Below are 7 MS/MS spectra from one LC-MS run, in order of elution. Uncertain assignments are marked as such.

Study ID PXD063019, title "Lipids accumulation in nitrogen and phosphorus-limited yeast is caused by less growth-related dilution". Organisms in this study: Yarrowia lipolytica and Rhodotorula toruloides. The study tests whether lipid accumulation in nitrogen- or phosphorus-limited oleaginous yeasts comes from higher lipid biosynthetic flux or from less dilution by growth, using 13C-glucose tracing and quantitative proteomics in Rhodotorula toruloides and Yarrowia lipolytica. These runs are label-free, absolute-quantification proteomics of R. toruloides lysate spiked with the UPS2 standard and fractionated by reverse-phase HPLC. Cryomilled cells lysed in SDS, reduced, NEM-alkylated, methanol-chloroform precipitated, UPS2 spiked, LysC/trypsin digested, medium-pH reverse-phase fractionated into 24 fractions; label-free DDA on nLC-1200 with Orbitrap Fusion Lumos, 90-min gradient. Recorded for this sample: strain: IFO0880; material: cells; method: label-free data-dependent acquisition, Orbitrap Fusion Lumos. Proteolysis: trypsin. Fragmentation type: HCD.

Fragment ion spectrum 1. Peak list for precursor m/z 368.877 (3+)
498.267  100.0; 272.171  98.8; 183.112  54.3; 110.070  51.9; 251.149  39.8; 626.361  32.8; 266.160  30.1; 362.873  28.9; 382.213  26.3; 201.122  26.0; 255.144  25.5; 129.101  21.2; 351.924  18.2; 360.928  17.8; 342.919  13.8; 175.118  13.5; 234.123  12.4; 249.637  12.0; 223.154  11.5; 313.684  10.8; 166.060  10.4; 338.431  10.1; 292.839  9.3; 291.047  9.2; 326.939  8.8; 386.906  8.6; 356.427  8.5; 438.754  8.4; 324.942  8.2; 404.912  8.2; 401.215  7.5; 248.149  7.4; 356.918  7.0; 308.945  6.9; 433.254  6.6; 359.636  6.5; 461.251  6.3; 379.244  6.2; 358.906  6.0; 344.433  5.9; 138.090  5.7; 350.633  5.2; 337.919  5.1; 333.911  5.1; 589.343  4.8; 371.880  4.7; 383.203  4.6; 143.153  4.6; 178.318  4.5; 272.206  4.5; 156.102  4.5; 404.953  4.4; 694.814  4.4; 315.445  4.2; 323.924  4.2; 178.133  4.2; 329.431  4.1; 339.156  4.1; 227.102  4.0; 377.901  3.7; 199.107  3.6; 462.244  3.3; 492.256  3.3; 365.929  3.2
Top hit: EVLHKPEPR
Chance of being right: 99%
Not ruled out: nothing close
Organism: Rhodotorula toruloides
Peak annotations: 175.118 -> y1, 272.171 -> y2, 401.215 -> y3, 498.267 -> y4, 249.637 -> y4^2+, 626.361 -> y5, 313.684 -> y5^2+, 382.213 -> y6^2+, 438.754 -> y7^2+, 292.839 -> y7^3+, 255.144 -> y2-NH3, 383.203 -> y3-H2O, 461.251 -> b4-H2O, 589.343 -> b5-H2O, 201.122 -> a2, 362.873 -> parent-H2O^3+, 199.107 -> internal PE-CO, 223.154 -> internal LH-CO, 227.102 -> internal PE, 251.149 -> internal LH, 266.160 -> internal HK, 379.244 -> internal LHK, 492.256 -> internal HKPE, 110.070 -> immonium H

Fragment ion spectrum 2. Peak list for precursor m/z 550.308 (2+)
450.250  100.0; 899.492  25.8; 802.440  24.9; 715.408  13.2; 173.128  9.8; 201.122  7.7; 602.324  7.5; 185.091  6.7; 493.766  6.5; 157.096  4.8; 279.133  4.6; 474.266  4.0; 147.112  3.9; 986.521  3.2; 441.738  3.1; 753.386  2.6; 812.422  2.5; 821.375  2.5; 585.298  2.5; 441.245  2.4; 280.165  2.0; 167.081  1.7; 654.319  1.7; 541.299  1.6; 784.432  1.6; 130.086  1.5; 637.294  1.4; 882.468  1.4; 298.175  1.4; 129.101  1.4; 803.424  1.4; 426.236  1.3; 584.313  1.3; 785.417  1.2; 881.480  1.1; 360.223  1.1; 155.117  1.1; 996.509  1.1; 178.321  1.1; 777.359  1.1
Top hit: LSPSLQNNVK
Chance of being right: 99%
Not ruled out: nothing close
Peak annotations: 147.112 -> y1, 360.223 -> y3, 474.266 -> y4, 602.324 -> y5, 715.408 -> y6, 802.440 -> y7, 899.492 -> y8, 450.250 -> y8^2+, 986.521 -> y9, 493.766 -> y9^2+, 201.122 -> b2, 298.175 -> b3, 129.101 -> y1-H2O, 130.086 -> y1-NH3, 585.298 -> y5-NH3, 784.432 -> y7-H2O, 785.417 -> y7-NH3, 881.480 -> y8-H2O, 882.468 -> y8-NH3, 441.245 -> y8-H2O^2+, 441.738 -> y8-NH3^2+, 280.165 -> b3-H2O, 173.128 -> a2, 541.299 -> parent-H2O^2+, 157.096 -> internal SP-CO, 167.081 -> internal SP-H2O, 185.091 -> internal SP, 426.236 -> internal PSLQ, 654.319 -> internal PSLQNN

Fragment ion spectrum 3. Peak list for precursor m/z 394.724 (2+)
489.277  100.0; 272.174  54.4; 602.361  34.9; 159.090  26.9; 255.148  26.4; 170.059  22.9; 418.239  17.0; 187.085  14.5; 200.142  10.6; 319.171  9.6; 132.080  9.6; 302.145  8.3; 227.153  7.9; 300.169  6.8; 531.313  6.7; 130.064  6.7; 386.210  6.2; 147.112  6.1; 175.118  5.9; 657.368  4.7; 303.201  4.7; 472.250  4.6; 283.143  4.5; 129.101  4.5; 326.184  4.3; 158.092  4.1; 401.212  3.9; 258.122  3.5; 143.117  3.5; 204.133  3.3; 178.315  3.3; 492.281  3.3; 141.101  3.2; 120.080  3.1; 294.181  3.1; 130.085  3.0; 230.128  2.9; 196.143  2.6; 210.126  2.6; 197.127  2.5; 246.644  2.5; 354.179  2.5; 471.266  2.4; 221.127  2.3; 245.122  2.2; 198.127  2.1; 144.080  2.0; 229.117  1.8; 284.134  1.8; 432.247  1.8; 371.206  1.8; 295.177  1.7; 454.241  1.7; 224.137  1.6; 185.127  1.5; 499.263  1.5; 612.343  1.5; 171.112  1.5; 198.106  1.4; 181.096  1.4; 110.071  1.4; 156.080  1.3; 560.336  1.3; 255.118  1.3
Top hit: WIAVGSR
Chance of being right: 99%
Not ruled out: nothing close
Peak annotations: 175.118 -> y1, 319.171 -> y3, 418.239 -> y4, 489.277 -> y5, 602.361 -> y6, 300.169 -> b2, 371.206 -> b3, 158.092 -> y1-NH3, 245.122 -> y2-NH3, 302.145 -> y3-NH3, 401.212 -> y4-NH3, 471.266 -> y5-H2O, 472.250 -> y5-NH3, 272.174 -> a2, 386.210 -> parent-NH3^2+, 143.117 -> internal AV-CO, 171.112 -> internal AV, 185.127 -> internal IA, 159.090 -> immonium W

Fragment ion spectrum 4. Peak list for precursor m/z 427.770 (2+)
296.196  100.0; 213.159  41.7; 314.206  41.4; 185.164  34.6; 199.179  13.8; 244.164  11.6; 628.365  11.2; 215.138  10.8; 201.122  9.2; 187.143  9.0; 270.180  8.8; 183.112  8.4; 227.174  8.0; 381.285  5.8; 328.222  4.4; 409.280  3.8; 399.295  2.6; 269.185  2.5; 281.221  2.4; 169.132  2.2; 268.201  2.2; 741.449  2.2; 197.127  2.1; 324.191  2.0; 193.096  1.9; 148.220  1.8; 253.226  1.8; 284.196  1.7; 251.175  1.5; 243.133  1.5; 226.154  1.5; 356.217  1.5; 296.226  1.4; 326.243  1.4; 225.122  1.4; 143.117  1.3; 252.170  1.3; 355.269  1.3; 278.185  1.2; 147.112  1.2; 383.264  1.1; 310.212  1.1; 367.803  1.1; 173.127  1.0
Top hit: LLGIVDPK
Chance of being right: 90%
Not ruled out: nothing close
Peak annotations: 147.112 -> y1, 244.164 -> y2, 628.365 -> y6, 741.449 -> y7, 227.174 -> b2, 284.196 -> b3, 226.154 -> y2-H2O, 199.179 -> a2

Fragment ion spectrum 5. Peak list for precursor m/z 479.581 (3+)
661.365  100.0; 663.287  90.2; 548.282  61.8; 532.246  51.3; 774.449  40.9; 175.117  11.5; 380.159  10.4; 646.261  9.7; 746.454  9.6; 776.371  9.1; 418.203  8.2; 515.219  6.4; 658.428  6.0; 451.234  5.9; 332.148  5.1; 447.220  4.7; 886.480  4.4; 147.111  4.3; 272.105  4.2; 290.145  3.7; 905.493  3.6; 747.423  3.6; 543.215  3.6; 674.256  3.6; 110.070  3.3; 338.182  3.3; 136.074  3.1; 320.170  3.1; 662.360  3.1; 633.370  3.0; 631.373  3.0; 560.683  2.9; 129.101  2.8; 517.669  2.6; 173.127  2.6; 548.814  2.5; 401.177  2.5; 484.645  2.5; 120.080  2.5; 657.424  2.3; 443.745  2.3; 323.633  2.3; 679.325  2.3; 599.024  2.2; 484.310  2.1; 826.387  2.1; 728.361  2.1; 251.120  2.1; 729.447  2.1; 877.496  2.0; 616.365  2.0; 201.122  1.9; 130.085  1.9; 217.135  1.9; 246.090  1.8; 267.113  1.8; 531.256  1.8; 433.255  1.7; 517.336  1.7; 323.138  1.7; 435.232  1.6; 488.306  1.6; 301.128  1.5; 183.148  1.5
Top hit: RYLDLIMNQDR
Chance of being right: 99%
Not ruled out: nothing close
Peak annotations: 175.117 -> y1, 290.145 -> y2, 418.203 -> y3, 532.246 -> y4, 663.287 -> y5, 332.148 -> y5^2+, 776.371 -> y6, 320.170 -> b2, 433.255 -> b3, 548.282 -> b4, 661.365 -> b5, 774.449 -> b6, 905.493 -> b7, 401.177 -> y3-NH3, 515.219 -> y4-NH3, 646.261 -> y5-NH3, 323.138 -> y5-H2O^2+, 323.633 -> y5-NH3^2+, 531.256 -> b4-NH3, 633.370 -> a5, 746.454 -> a6, 877.496 -> a7, 246.090 -> internal MN, 136.074 -> immonium Y

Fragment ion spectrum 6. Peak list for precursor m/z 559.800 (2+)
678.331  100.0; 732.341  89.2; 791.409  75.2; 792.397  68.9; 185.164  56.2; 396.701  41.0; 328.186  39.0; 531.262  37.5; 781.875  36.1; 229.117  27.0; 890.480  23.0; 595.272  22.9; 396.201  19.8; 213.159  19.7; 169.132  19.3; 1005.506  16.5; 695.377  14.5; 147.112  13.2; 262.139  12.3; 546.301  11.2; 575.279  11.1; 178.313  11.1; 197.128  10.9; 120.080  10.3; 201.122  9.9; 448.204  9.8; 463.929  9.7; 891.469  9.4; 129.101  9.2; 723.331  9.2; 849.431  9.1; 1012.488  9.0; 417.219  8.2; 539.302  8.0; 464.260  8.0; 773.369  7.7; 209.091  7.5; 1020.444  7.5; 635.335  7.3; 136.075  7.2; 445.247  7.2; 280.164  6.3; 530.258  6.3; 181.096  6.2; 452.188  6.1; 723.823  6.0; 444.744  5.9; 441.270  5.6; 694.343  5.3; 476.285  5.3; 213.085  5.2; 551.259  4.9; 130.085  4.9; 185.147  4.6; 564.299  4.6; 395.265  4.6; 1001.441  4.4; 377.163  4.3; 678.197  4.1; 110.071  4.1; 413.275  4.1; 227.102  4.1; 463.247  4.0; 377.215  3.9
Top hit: LDVLFNNAGR
Chance of being right: 99%
Not ruled out: nothing close
Organism: Rhodotorula toruloides
Peak annotations: 417.219 -> y4, 531.262 -> y5, 678.331 -> y6, 791.409 -> y7, 890.480 -> y8, 1005.506 -> y9, 229.117 -> b2, 328.186 -> b3, 441.270 -> b4, 201.122 -> a2, 413.275 -> a4, 120.080 -> immonium F

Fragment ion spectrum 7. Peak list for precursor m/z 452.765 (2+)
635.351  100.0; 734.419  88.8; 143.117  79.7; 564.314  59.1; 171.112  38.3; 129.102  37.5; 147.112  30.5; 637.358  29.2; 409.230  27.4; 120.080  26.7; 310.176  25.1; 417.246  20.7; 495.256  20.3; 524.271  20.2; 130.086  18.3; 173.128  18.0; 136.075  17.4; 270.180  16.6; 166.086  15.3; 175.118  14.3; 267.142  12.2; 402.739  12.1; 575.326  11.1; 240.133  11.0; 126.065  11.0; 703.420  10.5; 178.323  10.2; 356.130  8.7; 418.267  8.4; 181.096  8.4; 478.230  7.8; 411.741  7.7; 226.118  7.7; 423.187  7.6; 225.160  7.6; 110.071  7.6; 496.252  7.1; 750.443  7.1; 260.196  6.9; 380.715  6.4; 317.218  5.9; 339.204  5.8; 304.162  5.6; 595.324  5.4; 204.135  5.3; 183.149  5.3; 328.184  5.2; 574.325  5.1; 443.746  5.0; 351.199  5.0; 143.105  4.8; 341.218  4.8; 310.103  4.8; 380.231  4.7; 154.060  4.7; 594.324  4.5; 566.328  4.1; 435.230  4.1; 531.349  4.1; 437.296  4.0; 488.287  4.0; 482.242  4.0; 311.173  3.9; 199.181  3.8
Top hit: GIVAFLER
Chance of being right: 65%
Not ruled out: GLVAFIER 35%
Peak annotations for the first candidate: 175.118 -> y1, 304.162 -> y2, 417.246 -> y3, 564.314 -> y4, 635.351 -> y5, 734.419 -> y6, 171.112 -> b2, 270.180 -> b3, 341.218 -> b4, 488.287 -> b5, 143.117 -> a2, 120.080 -> immonium F